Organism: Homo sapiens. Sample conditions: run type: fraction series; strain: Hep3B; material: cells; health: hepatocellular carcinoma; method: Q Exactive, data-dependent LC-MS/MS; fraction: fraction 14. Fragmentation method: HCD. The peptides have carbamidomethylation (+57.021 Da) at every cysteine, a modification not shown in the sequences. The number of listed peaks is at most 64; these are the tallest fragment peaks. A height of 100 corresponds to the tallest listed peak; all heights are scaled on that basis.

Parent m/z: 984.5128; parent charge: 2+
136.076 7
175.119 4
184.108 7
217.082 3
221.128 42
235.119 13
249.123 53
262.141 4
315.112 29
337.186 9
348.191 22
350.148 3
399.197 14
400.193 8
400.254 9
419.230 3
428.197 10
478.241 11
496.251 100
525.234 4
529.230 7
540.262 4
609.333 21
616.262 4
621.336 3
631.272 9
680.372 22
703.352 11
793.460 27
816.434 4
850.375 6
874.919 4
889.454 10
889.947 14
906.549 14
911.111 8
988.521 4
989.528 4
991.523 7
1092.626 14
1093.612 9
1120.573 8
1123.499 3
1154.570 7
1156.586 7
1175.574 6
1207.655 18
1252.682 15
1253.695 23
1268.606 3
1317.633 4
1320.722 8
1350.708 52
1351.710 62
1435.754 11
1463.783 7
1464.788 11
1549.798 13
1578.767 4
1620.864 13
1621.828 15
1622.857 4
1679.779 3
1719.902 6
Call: TFVANDLDWLLALPHDK - 99%
Calculated mass: 1967.0153 Da
Mass error: -2.1 ppm
Intensity explained: 52%
Cleavages seen: 14 of 16
Protein: Activating signal cointegrator 1 complex subunit 2 (ASCC2, Q9H1I8)
Position in protein: 60-76
Taxon: Homo sapiens
Neutral mass: 1967.011 Da
Order not fixed by the main ion series: T1-F2, D16-K17
Ion assignments:
221.128 → a2
235.119 → int PH
249.123 → b2
262.141 → y2
348.191 → b3
350.148 → int PHD
399.197 → y3
419.230 → b4
478.241 → y4-H2O
496.251 → y4
609.333 → y5
631.272 → b6-NH3
680.372 → y6
793.460 → y7
906.549 → y8
1092.626 → y9
1175.574 → b10
1207.655 → y10
1320.722 → y11
1435.754 → y12
1549.798 → y13
1620.864 → y14
1719.902 → y15